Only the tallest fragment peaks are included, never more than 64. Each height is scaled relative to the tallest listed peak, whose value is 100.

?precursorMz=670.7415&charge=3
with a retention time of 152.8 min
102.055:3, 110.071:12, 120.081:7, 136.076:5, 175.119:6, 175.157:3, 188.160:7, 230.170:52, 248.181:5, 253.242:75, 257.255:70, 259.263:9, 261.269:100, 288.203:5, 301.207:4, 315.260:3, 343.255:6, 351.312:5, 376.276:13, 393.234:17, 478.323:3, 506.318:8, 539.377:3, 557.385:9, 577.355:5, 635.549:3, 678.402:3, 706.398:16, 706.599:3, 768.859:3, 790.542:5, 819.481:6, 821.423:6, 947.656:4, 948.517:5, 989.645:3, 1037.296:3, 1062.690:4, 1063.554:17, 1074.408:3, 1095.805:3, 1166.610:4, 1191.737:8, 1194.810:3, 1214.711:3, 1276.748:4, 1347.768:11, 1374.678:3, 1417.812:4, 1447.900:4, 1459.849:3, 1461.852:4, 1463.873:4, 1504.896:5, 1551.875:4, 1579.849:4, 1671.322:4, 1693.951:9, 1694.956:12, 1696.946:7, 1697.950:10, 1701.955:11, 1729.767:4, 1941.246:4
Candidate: [TMT6plex]-YIAELEDTLK[TMT6plex]K[TMT6plex] (prob. 0.99)
Modified residues: a TMT 6/10/11-plex tag on the N-terminus, a TMT 6/10/11-plex tag on K10 and a TMT 6/10/11-plex tag on K11; Formula: C84[13C]12H159N16[15N]3O26; Calculated monoisotopic mass: 2009.2017 Da; Precursor mass error: +0.5 ppm; Matched intensity: 26%; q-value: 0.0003; Protein match: Rab GTPase-binding effector protein 1 (MGAL_10B074989, A0A8B6DWK0); Protein positions: 202-212; Organism: Mytilus galloprovincialis; Order not fixed by the main ion series: T8-K10
Fragment annotation: 230.170 = cleaved tag; 1063.554 = b7; 393.234 = b1; 706.398 = b4; 376.276 = y1; 1191.737 = y6; 506.318 = b2; 819.481 = b5; 948.517 = b6; 1504.896 = y9; 136.076 = Imm-Y; 577.355 = b3; 1062.690 = y5; 102.055 = Imm-E; 478.323 = a2; 678.402 = a4

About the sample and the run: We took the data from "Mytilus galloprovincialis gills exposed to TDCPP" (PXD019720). Organism: Mytilus galloprovincialis. Conditions of this sample: run type: fraction series; material: gills; mixed conditions: control, solvent control (acetone) and TDCPP 10 µg/L at 7 and 28 days; extract: high pH reversed-phase peptide fraction; fraction: fraction 5. Digestion protease: trypsin. MS/MS acquired on LTQ Orbitrap Elite.